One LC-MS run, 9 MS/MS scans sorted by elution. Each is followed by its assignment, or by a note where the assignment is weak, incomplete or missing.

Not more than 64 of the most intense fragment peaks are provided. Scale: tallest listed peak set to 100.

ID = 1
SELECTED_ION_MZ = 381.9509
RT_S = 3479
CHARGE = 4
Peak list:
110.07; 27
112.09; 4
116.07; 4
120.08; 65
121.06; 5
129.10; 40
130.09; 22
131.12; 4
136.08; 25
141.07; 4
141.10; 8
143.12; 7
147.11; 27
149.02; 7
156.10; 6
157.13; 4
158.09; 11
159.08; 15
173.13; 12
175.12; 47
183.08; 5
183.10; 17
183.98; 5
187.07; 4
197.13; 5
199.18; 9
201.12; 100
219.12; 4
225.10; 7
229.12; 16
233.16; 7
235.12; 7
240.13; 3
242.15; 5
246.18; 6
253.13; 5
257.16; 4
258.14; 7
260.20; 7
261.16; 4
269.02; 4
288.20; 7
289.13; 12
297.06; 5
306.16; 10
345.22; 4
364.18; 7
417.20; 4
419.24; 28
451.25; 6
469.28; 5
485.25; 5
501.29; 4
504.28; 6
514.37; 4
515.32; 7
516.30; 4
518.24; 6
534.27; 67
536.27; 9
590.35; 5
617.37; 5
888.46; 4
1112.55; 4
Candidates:
* LDALSHAHEYLQK: probable, 90%
Modifications: none | Chemical formula: C68H105N19O21 | Share of listed intensity explained: 35% | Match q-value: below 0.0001 | Neutral mass: 1523.774 Da
Ions assigned:
Imm-H 110.07
y1-H2O 129.10
y1-NH3 130.09
Imm-Y 136.08
y1 147.11
a2 201.12
b2 229.12
y2-H2O 257.16
y2-NH3 258.14
y7 888.46
y9 1112.55

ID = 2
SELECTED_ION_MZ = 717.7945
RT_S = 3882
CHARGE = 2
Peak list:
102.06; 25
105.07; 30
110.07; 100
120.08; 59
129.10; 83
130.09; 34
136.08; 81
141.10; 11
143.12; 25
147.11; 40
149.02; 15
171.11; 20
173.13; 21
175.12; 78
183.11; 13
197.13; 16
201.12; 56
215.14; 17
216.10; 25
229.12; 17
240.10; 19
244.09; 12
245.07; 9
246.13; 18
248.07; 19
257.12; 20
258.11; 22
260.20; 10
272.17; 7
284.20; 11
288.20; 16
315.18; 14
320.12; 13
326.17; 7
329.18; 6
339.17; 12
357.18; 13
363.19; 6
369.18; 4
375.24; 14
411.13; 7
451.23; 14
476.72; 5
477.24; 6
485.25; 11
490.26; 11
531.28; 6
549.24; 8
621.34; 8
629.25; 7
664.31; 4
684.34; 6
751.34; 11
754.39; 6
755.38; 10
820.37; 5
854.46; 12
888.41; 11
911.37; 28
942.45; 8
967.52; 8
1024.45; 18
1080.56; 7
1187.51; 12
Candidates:
* SC(+57.02)YIC(+57.02)SLC(+57.02)SER: confident, 99%
Modifications: carbamidomethylation on C2, carbamidomethylation on C5 and carbamidomethylation on C8 | Chemical formula: C56H91N17O21S3 | Share of listed intensity explained: 23% | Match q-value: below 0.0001 | Neutral mass: 1433.574 Da
Ions assigned:
Imm-E 102.06
Imm-Y 136.08
y1 175.12
b2 248.07
b3 411.13
y5 664.31
y6 751.34
y7 911.37
y8 1024.45
y9 1187.51

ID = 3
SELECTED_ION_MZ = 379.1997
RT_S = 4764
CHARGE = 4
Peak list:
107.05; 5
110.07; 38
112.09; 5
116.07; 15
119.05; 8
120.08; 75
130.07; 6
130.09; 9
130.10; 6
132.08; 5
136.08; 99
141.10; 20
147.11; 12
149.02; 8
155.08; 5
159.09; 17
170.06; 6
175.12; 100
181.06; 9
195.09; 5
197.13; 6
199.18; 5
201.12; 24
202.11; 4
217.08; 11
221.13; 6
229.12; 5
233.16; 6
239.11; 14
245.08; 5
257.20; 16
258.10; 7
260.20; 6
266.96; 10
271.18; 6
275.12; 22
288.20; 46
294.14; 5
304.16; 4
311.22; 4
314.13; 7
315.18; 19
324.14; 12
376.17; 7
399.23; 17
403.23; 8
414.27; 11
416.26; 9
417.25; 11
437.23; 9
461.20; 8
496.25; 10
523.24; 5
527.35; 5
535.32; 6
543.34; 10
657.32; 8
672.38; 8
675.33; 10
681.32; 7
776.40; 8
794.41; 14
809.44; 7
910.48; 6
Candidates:
* VDEFITHHFQLK: confident, 99%
Modifications: none | Chemical formula: C71H104N18O19 | Share of listed intensity explained: 22% | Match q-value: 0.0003 | Neutral mass: 1512.770 Da
Ions assigned:
Imm-H 110.07
Imm-F 120.08
y1-NH3 130.09
y1 147.11
y2 260.20
y7^3+ 304.16
internal THH 376.17
internal THHF 523.24
y4 535.32
y5 672.38
b11-H2O^2+ 675.33
y6 809.44
y7 910.48

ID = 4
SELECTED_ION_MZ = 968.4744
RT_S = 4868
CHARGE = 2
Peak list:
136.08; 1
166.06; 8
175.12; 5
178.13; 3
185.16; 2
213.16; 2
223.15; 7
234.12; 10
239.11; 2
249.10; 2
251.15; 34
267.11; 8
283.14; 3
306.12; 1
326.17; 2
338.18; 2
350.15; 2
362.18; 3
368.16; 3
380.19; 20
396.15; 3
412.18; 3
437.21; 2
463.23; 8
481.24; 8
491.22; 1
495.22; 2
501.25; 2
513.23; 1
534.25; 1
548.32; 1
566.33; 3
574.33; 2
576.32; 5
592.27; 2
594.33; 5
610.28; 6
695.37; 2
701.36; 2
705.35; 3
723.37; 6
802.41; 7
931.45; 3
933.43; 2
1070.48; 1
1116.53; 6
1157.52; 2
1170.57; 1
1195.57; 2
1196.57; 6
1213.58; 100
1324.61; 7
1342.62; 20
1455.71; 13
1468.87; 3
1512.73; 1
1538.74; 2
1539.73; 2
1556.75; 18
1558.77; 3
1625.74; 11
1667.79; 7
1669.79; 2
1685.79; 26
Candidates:
* LHETLEPGQETSLYYR: confident, 99%
Modifications: none | Chemical formula: C86H130N22O29 | Share of listed intensity explained: 82% | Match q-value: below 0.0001 | Neutral mass: 1934.934 Da
Ions assigned:
Imm-Y 136.08
y1 175.12
a2 223.15
internal HE-CO 239.11
internal HE-H2O 249.10
b2 251.15
internal HE 267.11
internal PGQ 283.14
y2 338.18
internal HET-H2O 350.15
b3-H2O 362.18
internal HET 368.16
b3 380.19
internal EPGQ 412.18
b4-H2O 463.23
b4 481.24
y3 501.25
internal PGQET 513.23
a5 566.33
b5-H2O 576.32
b5 594.33
y5 701.36
b6-H2O 705.35
b6 723.37
y6 802.41
y7 931.45
y9 1116.53
y10-H2O 1195.57
y10-NH3 1196.57
y10 1213.58
y11-H2O 1324.61
y11 1342.62
y12 1455.71
y13-H2O 1538.74
y13-NH3 1539.73
y13 1556.75
y14-H2O 1667.79
y14 1685.79
Another precursor seems to contribute: VIVPLEESHDEDAQLSR, charge 2, m/z 968.98; its peaks: b2 213.16, y5 574.33, y8 933.43, y9 1070.48, y10 1157.52, y14 1625.74

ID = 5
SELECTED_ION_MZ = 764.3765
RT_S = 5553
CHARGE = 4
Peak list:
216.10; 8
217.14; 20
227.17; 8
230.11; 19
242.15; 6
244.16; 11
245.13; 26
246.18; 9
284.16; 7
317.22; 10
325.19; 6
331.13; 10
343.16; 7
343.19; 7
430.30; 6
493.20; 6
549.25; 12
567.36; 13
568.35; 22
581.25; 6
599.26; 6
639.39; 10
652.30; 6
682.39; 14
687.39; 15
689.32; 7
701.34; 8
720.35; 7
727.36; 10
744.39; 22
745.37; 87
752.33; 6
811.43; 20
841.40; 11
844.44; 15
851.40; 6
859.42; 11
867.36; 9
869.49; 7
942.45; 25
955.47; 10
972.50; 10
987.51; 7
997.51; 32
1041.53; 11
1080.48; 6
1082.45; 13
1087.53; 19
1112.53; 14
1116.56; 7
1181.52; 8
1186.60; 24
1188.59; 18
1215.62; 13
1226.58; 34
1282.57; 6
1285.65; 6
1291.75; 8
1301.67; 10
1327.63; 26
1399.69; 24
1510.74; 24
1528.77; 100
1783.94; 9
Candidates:
* LLSLDDVGNKEDEPEFHEKDPTENGVK: possible, 60%
Neutral mass: 3053.477 Da
Ions assigned:
b2 227.17
y2 246.18
y7-NH3 727.36
y7 744.39
y8-H2O 841.40
y8 859.42
y9 987.51
y10 1116.56
Another precursor seems to contribute: SLTNDWEDHLAVK, charge 2, m/z 764.38; its peaks: y3 317.22, y4 430.30, y5 567.36, y6 682.39, y7 811.43, y8 997.51, y9 1112.53, y10 1226.58, b11 1282.57, y11 1327.63

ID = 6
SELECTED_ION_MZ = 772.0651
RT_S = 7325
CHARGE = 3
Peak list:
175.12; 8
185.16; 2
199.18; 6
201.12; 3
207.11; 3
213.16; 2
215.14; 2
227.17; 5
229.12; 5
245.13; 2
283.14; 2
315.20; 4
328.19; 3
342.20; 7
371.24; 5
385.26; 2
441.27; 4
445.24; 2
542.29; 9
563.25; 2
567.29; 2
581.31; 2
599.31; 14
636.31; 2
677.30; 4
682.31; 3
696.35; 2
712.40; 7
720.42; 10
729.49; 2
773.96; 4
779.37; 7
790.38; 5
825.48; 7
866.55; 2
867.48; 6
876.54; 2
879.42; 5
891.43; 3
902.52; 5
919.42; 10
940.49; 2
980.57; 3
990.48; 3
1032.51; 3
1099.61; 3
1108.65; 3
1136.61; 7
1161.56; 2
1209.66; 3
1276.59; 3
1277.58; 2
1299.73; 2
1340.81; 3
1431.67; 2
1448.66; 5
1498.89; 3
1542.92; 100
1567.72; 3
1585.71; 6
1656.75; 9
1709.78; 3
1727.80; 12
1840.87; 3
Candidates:
* RYNENLELEDATHAAILTLK: probable, 90%
Modifications: none | Chemical formula: C101H164N28O34 | Share of listed intensity explained: 22% | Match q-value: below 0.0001 | Neutral mass: 2313.173 Da
Ions assigned:
b4 563.25
b5 677.30
y7 729.49
b6 790.38
y8 866.55
y16-H2O^2+ 867.48
a7 891.43
b7 919.42
b8 1032.51
b9 1161.56
b10 1276.59
b12 1448.66
b13-H2O 1567.72
b13 1585.71
b14 1656.75
b15-H2O 1709.78
b15 1727.80
b16 1840.87

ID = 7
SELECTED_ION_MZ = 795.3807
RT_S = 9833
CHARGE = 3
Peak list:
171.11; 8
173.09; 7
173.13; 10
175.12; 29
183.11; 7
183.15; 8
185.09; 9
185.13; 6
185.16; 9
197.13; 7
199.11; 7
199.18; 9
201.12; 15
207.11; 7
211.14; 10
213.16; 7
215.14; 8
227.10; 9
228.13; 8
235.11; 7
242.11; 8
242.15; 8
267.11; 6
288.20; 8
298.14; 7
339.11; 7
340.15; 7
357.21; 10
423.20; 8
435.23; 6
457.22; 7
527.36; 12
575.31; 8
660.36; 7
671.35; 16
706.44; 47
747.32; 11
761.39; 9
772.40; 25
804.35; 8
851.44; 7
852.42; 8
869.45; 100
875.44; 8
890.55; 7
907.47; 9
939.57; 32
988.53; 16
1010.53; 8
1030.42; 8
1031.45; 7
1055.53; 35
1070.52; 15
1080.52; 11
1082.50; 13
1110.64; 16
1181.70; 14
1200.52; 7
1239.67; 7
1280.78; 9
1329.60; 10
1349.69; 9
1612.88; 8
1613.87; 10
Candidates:
* GFNYHQGPEWLWPTGYYLR: confident, 99%
Modifications: none | Chemical formula: C116H150N28O28 | Share of listed intensity explained: 34% | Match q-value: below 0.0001 | Neutral mass: 2383.120 Da
Ions assigned:
y1 175.12
y2 288.20
y7^2+ 435.23
y5 671.35
b6 747.32
y6 772.40
b7 804.35
y7-H2O 851.44
y7-NH3 852.42
y7 869.45
b9 1030.42
y8 1055.53
b11 1329.60

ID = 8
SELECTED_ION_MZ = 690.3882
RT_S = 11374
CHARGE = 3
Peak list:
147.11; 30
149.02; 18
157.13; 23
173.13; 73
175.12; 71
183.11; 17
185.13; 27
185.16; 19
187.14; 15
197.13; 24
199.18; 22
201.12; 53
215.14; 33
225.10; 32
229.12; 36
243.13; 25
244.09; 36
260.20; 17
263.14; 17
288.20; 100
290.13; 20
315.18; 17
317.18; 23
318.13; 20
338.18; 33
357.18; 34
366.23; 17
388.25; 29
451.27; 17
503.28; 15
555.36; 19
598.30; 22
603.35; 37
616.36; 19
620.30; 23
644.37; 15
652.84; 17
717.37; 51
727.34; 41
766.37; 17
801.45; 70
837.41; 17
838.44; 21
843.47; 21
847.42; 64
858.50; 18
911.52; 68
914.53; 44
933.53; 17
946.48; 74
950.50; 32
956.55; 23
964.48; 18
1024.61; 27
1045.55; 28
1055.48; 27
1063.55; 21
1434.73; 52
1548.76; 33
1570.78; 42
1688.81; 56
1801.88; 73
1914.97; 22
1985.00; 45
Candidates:
* KALEILNELVVEDLSDIR: probable, 90%
Modifications: none | Chemical formula: C91H157N23O31 | Share of listed intensity explained: 26% | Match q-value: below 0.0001 | Neutral mass: 2068.143 Da
Ions assigned:
y1 175.12
b2-NH3 183.11
y2 288.20
internal LNE 357.18
b5 555.36
y5 603.35
y7 847.42
b8 911.52
y8 946.48
b9 1024.61
y9 1045.55
Another precursor seems to contribute: SHLIM(+15.99)EVDNVLGQLDGALK, charge 3, m/z 690.03; its peaks: y1 147.11, b2 225.10, y2 260.20, b3 338.18, y4 388.25, b4 451.27, y5 503.28, b5 598.30, y6 616.36, y8 801.45, y9 914.53, b9 1055.48

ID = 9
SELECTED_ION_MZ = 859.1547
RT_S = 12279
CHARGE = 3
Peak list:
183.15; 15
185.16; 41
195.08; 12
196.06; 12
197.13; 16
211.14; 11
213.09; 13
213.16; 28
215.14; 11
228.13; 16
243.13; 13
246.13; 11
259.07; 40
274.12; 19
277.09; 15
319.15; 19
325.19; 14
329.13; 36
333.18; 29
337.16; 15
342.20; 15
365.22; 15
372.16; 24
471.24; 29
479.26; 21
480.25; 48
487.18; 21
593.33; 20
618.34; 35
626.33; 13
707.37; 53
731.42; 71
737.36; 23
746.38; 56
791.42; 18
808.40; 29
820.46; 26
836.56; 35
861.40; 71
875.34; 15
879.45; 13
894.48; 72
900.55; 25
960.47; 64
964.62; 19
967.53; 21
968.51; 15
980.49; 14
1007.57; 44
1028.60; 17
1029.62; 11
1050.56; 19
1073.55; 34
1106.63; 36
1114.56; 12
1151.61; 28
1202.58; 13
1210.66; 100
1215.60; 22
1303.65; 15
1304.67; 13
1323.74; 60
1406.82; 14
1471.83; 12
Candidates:
* HAQPALLYLVPAC(+57.02)LGAPLLM(+15.99)ALVK: probable, 90%
Modifications: carbamidomethylation on C13 and oxidation on M20 | Chemical formula: C120H199N29O29S2 | Share of listed intensity explained: 22% | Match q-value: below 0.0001 | Neutral mass: 2574.442 Da
Ions assigned:
b3-H2O 319.15
b3 337.16
b6 618.34
b7 731.42
y8-CH4SO 836.56
b8 894.48
y8 900.55
y10-CH4SO 964.62
b9 1007.57
y10 1028.60
b10 1106.63
Another precursor seems to contribute: VLEEIPVVIHNSHLVNILLTEIVDNQELSR, charge 4, m/z 859.73; its peaks: b2 213.16, b3 342.20, b4 471.24, y6 746.38, y7 861.40, y8 960.47, y9 1073.55, y11 1303.65

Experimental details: The sample analysed here came from Schistosoma mansoni. Experimental condition: material: male head; time: adult, 45 days after mouse infection; sex: male. Digestion of the proteins employed trypsin.